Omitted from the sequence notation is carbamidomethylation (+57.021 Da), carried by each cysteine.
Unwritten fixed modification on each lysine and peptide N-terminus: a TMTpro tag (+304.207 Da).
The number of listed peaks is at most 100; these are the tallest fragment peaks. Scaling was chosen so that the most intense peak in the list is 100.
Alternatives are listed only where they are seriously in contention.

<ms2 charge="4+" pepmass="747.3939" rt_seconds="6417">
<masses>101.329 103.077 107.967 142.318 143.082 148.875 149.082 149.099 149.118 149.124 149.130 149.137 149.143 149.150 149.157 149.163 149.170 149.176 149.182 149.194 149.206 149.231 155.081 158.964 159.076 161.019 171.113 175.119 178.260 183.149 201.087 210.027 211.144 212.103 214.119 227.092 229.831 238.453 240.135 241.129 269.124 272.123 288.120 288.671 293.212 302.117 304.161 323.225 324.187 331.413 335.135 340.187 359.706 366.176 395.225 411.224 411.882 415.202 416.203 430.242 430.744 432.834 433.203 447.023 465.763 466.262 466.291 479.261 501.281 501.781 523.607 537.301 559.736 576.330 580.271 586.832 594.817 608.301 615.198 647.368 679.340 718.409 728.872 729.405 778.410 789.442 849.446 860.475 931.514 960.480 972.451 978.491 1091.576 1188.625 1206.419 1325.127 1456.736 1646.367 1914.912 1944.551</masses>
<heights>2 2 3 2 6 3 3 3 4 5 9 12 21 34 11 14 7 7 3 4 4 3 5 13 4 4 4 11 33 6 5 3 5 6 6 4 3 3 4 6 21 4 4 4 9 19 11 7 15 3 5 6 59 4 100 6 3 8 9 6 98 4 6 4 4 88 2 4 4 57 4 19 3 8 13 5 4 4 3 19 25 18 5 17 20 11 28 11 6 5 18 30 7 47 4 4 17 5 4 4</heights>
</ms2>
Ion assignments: 175.119 -> y1, 304.161 -> y2, 433.203 -> y3, 580.271 -> y4, 679.340 -> y5, 778.410 -> y6, 849.446 -> y7, 978.491 -> y8, 1091.576 -> y9, 1188.625 -> y10, 594.817 -> y10^2+, 1456.736 -> y13, 728.872 -> y13^2+, 576.330 -> b3, 647.368 -> b4, 718.409 -> b5, 789.442 -> b6, 860.475 -> b7, 931.514 -> b8, 960.480 -> y8-H2O, 214.119 -> internal-AAA, 269.124 -> internal-PGN, 288.120 -> internal-SAE, 340.187 -> internal-PLE, 366.176 -> internal-PGNP, 411.224 -> internal-PLEA, 479.261 -> internal-PGNPL, 608.301 -> internal-PGNPLE
Potential peptides:
1. EAAAAAAAAAVASAEPGNPLEAVVFEER (confidence 0.99)
Precursor mass error: +3.2 ppm
Protein: Tyrosine 3-monooxygenase (Th, P24529)
Location: 50-77
Protein's organism: Mus musculus
Precursor neutral mass: 2985.546 Da

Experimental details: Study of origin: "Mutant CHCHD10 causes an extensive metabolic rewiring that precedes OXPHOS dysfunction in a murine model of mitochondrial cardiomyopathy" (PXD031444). The specimen is from Mus musculus. Recorded for this sample: material: heart. Protease for the digest: trypsin. Which instrument and fragmentation? Orbitrap Fusion Lumos and HCD.